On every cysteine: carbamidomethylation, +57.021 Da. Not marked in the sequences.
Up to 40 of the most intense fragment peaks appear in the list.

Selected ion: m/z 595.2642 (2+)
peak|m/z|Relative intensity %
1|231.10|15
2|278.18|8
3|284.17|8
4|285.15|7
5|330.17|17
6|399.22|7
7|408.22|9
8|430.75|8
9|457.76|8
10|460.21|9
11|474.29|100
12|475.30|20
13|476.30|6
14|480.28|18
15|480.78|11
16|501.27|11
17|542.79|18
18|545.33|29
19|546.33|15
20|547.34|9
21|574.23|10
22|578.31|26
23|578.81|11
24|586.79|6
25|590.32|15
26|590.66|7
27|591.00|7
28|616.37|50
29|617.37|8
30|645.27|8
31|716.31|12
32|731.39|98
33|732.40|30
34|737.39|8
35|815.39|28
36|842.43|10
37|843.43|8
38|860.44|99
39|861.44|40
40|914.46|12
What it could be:
1. DDVEDAAPETK: 99%
Chemical formula: C48H76N12O23
Calculated monoisotopic mass: 1188.5146 Da
Precursor error: -0.7 ppm
Matched intensity: 71%
Cleavages seen: 6 of 10
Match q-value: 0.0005
Protein match: 30 kDa heat shock protein (HSP30, P25619)
Peptide ends: one end was not made by the enzyme
Stretches of unproven order: P8-K11
Peak identities: b2 (231.10) | b3 (330.17) | y8(2+) (430.75) | y4 (474.29) | y4 iso1 (475.30) | y9(2+) (480.28) | y5 (545.33) | b5 (574.23) | y6 (616.37) | y6 iso1 (617.37) | b6 (645.27) | b7 (716.31) | y7 (731.39) | y7 iso1 (732.40) | y8-18 (842.43) | y8 (860.44) | y8 iso1 (861.44) | a9 (914.46)

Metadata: The sample was prepared from Saccharomyces cerevisiae. Label-free proteomics of vacuoles isolated from wild-type and vps35Δ (retromer-deficient) Saccharomyces cerevisiae BY4741 cells harvested at stationary phase. The aim is to identify retromer cargoes that accumulate on vacuoles when retromer fails and that promote vacuolar membrane curvature linked to lipid droplet degradation. Proteolysis: trypsin. Expect fragment mass errors of up to 0.5 m/z.